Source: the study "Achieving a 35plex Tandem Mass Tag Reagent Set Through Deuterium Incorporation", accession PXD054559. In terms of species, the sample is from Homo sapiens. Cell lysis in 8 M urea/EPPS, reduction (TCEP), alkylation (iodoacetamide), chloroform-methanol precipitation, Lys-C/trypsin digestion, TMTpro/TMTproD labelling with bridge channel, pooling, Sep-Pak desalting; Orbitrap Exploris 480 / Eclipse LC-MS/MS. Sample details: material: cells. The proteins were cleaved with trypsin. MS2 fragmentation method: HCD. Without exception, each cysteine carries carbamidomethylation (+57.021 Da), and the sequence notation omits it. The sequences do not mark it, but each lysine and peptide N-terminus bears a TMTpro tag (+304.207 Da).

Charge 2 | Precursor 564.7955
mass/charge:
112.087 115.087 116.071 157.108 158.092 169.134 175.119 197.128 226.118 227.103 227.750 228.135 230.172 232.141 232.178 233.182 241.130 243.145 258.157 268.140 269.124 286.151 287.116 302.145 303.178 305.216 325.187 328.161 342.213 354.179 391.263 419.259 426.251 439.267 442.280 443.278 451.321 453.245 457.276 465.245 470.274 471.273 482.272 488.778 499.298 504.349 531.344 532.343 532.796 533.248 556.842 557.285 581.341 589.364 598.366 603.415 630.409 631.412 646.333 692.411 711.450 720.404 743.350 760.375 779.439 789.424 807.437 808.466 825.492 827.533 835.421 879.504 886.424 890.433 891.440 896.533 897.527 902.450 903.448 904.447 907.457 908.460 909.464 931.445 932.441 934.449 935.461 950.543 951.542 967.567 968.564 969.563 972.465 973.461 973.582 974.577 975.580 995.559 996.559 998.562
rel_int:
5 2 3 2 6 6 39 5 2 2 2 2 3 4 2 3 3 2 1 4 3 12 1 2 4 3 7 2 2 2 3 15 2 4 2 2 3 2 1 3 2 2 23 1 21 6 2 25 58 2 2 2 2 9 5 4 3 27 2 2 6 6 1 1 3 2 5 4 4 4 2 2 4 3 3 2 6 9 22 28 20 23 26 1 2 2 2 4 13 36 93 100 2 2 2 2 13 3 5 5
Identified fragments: y1 (175.12), b1 (419.26), b2 (532.34), b3 (589.36), b4 (720.40), b5 (807.44), y1-H2O (157.11), y1-NH3 (158.09), y2-CH4SO (258.16), y5-CH4SO (533.25), y6-CH4SO (646.33), b5-H2O (789.42), a1 (391.26), a2 (504.35), a4 (692.41), a5 (779.44), prec-CH4SO²⁺ (532.80), imm. R-NH3 (112.09), tag ion (305.22)
Proposed peptides:
- NLGMSM(ox)R	probable, 90%
Elemental formula: C39[13C]7H82N12[15N]2O14S2
Calculated mass: 1127.5752 Da
Mass error: +1.1 ppm
Explained intensity: 23%
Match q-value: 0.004
From protein: Zinc finger matrin-type protein 2 (ZMAT2, Q96NC0)
Position in protein: 107-113
Species: Homo sapiens
Precursor neutral mass: 1127.576 Da
Apparently also in the isolation window: NLVPVQR, 2+, precursor 565.36. Ions: y2 (303.18), y4 (499.30), y5 (598.37), b3 (631.41), y6 (711.45), b5 (827.53)